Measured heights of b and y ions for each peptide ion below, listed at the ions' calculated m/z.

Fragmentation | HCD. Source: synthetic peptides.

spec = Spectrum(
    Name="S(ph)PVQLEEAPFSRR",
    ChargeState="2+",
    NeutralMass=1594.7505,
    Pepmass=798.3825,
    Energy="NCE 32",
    peaks=[(175.119, 7, "y1"), (364.127, 2, "b3"), (367.209, 3, "y6^2+"), (431.730, 1, "y7^2+"), (492.185, 1, "b4"), (552.793, 3, "y9^2+"), (616.823, 13, "y10^2+"), (662.373, 4, "y5"), (666.357, 16, "y11^2+"), (714.883, 100, "y12^2+"), (733.410, 10, "y6"), (862.453, 5, "y7"), (991.496, 3, "y8"), (1104.580, 3, "y9"), (1232.638, 4, "y10")]
)

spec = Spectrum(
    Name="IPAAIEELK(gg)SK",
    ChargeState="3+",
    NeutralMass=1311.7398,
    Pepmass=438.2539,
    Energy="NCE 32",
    peaks=[(147.113, 9, "y1"), (211.144, 9, "b2"), (234.145, 49, "y2"), (238.645, 1, "y3^2+"), (282.181, 9, "b3"), (295.187, 4, "y4^2+"), (353.218, 74, "b4"), (466.302, 24, "b5"), (476.283, 100, "y3"), (480.772, 2, "y7^2+"), (589.367, 40, "y4"), (595.345, 20, "b6"), (600.335, 8, "y10^2+"), (718.409, 22, "y5"), (724.388, 17, "b7"), (837.472, 2, "b8"), (847.452, 17, "y6"), (960.536, 6, "y7"), (1031.573, 8, "y8"), (1102.610, 5, "y9")]
)

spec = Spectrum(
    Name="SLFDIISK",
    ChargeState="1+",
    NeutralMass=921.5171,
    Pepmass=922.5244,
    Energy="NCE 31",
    peaks=[(147.113, 5, "y1"), (201.123, 40, "b2"), (234.145, 22, "y2"), (347.229, 30, "y3"), (348.192, 15, "b3"), (460.313, 18, "y4"), (463.219, 100, "b4"), (575.340, 11, "y5"), (576.303, 41, "b5"), (689.387, 7, "b6"), (722.408, 10, "y6"), (776.419, 3, "b7")]
)

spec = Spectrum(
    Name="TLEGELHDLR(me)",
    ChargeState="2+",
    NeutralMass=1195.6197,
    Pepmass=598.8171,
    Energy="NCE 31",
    peaks=[(189.135, 11, "y1"), (215.139, 65, "b2"), (302.219, 66, "y2"), (334.198, 3, "y5^2+"), (344.182, 8, "b3"), (401.203, 3, "b4"), (417.246, 15, "y3"), (427.230, 20, "y7^2+"), (491.751, 45, "y8^2+"), (530.246, 3, "b5"), (548.293, 24, "y9^2+"), (554.305, 33, "y4"), (667.389, 33, "y5"), (780.389, 2, "b7"), (796.431, 11, "y6"), (853.453, 70, "y7"), (895.416, 17, "b8"), (982.495, 100, "y8"), (1095.579, 2, "y9")]
)

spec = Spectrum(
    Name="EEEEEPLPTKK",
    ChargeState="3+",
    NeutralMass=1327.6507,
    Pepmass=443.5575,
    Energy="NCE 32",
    peaks=[(147.113, 5, "y1"), (237.158, 13, "y4^2+"), (259.092, 24, "b2"), (275.208, 12, "y2"), (342.226, 12, "y6^2+"), (376.255, 10, "y3"), (388.135, 10, "b3"), (473.308, 100, "y4"), (517.178, 5, "b4"), (535.790, 2, "y9^2+"), (586.392, 6, "y5"), (646.220, 9, "b5"), (683.445, 20, "y6"), (743.273, 2, "b6"), (812.488, 2, "y7")]
)

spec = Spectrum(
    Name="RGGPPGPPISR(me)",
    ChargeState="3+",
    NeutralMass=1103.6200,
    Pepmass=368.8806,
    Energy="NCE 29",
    peaks=[(184.606, 3, "b4^2+"), (189.135, 12, "y1"), (233.132, 2, "b5^2+"), (243.655, 10, "y4^2+"), (271.151, 41, "b3"), (276.167, 5, "y2"), (292.182, 18, "y5^2+"), (368.204, 17, "b4"), (369.219, 10, "y7^2+"), (389.251, 8, "y3"), (465.257, 4, "b5"), (486.303, 94, "y4"), (522.278, 100, "b6"), (583.356, 13, "y5"), (640.378, 11, "y6"), (737.430, 4, "y7")]
)

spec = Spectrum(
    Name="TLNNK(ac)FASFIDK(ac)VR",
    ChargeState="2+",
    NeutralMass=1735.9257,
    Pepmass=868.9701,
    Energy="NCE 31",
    peaks=[(175.119, 11, "y1"), (215.139, 12, "b2"), (274.187, 6, "y2"), (329.182, 3, "b3"), (443.225, 9, "b4"), (444.293, 20, "y3"), (559.320, 19, "y4"), (613.330, 13, "b5"), (672.404, 17, "y5"), (760.399, 2, "b6"), (819.472, 22, "y6"), (906.504, 61, "y7"), (977.541, 84, "y8"), (1124.610, 100, "y9"), (1294.715, 20, "y10"), (1408.758, 13, "y11"), (1522.801, 8, "y12")]
)

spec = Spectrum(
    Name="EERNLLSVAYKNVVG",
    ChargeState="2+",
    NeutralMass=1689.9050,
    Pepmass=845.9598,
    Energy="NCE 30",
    peaks=[(415.194, 6, "b3"), (471.256, 4, "b8^2+"), (506.775, 7, "b9^2+"), (516.314, 14, "y5"), (529.237, 3, "b4"), (642.321, 6, "b5"), (652.354, 7, "b11^2+"), (679.377, 7, "y6"), (709.375, 100, "b12^2+"), (750.414, 20, "y7"), (755.405, 30, "b6"), (758.910, 85, "b13^2+"), (781.438, 5, "y14^2+"), (808.444, 20, "b14^2+"), (842.437, 16, "b7"), (941.505, 43, "b8"), (1012.542, 68, "b9"), (1175.605, 78, "b10"), (1303.700, 23, "b11")]
)

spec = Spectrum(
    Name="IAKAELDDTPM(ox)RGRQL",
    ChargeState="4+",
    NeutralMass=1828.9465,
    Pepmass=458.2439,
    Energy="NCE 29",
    peaks=[(132.102, 2, "y1"), (185.128, 10, "b2"), (257.155, 2, "b5^2+"), (291.829, 3, "y7^3+"), (313.223, 2, "b3"), (313.697, 3, "b6^2+"), (371.211, 4, "b7^2+"), (384.261, 4, "b4"), (428.724, 7, "b8^2+"), (437.240, 41, "y7^2+"), (473.283, 2, "y4"), (479.248, 3, "b9^2+"), (487.764, 77, "y8^2+"), (545.277, 58, "y9^2+"), (549.282, 38, "y14^3+"), (566.958, 15, "b15^3+"), (572.961, 100, "y15^3+"), (602.791, 61, "y10^2+"), (626.387, 2, "b6"), (659.333, 21, "y11^2+"), (723.854, 20, "y12^2+"), (759.372, 84, "y13^2+"), (856.441, 3, "b8")]
)

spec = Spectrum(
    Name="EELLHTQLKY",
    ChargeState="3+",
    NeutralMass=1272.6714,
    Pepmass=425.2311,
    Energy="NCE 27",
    peaks=[(182.081, 66, "y1"), (259.092, 3, "b2"), (310.176, 19, "y2"), (395.216, 80, "y6^2+"), (423.260, 11, "y3"), (451.758, 100, "y7^2+"), (508.300, 72, "y8^2+"), (546.806, 7, "b9^2+"), (551.319, 8, "y4"), (572.822, 9, "y9^2+"), (652.366, 31, "y5"), (789.425, 18, "y6")]
)

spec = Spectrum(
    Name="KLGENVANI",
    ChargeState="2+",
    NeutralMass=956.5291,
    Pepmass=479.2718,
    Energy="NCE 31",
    peaks=[(132.102, 46, "y1"), (242.186, 6, "b2"), (246.145, 42, "y2"), (356.703, 5, "b7^2+"), (428.250, 14, "b4"), (542.293, 63, "b5"), (641.362, 100, "b6"), (712.399, 59, "b7"), (826.442, 43, "b8")]
)